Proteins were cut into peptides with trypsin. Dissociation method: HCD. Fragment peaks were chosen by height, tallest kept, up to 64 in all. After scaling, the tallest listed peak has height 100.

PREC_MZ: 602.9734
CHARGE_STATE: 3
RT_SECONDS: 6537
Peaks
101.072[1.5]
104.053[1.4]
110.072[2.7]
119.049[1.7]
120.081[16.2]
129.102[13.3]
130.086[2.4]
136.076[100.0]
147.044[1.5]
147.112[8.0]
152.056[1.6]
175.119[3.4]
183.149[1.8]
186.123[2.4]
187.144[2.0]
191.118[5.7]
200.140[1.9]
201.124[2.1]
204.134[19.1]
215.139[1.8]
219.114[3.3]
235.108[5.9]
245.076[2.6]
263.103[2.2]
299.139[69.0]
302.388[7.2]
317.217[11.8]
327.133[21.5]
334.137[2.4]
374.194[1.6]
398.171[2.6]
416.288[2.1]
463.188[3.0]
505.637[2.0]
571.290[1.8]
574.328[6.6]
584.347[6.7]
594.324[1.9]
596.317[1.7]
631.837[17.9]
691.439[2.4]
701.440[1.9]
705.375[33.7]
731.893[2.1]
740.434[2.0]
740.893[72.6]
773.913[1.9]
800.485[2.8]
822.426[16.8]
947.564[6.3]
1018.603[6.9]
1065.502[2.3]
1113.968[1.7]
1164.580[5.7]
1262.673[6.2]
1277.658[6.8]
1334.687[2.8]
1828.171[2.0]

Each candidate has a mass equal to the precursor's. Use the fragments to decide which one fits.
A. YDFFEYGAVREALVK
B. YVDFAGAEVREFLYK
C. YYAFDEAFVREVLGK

YYAFDEAFVREVLGK, candidate C.

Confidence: secure
Fragment annotation: 136.076 -> imm Y, 740.893 -> y13 2+, 299.139 -> a2, 705.375 -> y12 2+, 327.133 -> b2, 204.134 -> y2, 631.837 -> y11 2+, 822.426 -> y14 2+, 120.081 -> imm F, 129.102 -> y1-H2O, 317.217 -> y3, 147.112 -> y1, 1018.603 -> y9, 574.328 -> y10 2+, 947.564 -> y8, 1262.673 -> y11, 235.108 -> YA internal, 191.118 -> AF-CO internal, 219.114 -> AF internal, 245.076 -> DE internal, 398.171 -> b3, 334.137 -> AFD internal, 130.086 -> y1-NH3, 186.123 -> y2-H2O, 263.103 -> FD internal, 416.288 -> y4, 731.893 -> y13-H2O 2+, 701.440 -> y6